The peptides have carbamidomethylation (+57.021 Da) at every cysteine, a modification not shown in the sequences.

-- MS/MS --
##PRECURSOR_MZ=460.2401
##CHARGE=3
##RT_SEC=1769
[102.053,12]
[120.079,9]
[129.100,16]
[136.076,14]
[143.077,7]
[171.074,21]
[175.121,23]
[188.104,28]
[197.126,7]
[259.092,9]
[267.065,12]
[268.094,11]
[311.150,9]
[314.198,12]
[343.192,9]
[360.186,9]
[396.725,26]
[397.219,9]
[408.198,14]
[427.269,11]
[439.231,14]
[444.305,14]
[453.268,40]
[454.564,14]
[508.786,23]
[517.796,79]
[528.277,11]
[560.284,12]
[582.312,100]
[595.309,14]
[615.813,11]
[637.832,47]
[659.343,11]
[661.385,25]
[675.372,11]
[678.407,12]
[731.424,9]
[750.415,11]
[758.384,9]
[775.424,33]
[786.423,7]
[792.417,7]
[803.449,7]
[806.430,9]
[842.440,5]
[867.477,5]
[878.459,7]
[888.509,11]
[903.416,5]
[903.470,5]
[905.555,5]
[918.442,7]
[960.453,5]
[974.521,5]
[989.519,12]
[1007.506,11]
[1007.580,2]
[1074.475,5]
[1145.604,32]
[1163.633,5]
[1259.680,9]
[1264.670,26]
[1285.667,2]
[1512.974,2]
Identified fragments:
175.121 → y1+
444.305 → y3+
678.407 → y5+
396.725 → y6++
453.268 → y7++
517.796 → y8++
1163.633 → y9+
582.312 → y9++
1264.670 → y10+
314.198 → y2-NH3+
661.385 → y5-NH3+
775.424 → y6-NH3+
888.509 → y7-NH3+
508.786 → y8-H2O++
1145.604 → y9-H2O+
188.104 → a2+
454.564 → parent-NH3+++
259.092 → internal EE
120.079 → Imm-F
Best hit: NTEELNSFIRR, 0.99
Modifications: none; Molecular formula: C58H95N19O20; Theoretical neutral mass: 1377.7001 Da; Precursor error: -1.2 ppm; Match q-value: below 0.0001; Stretches of unproven order: S7-F8, I9-R10

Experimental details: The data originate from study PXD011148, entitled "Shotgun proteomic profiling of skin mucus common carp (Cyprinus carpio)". Organism of origin: Cyprinus carpio. Sample details: material: skin mucus; treatment: Ichthyophthirius multifiliis exposure by cohabitation; time: 9 days post-exposure; group: exposed 9 days. The enzyme used for digestion was trypsin. Source instrument: TripleTOF 5600.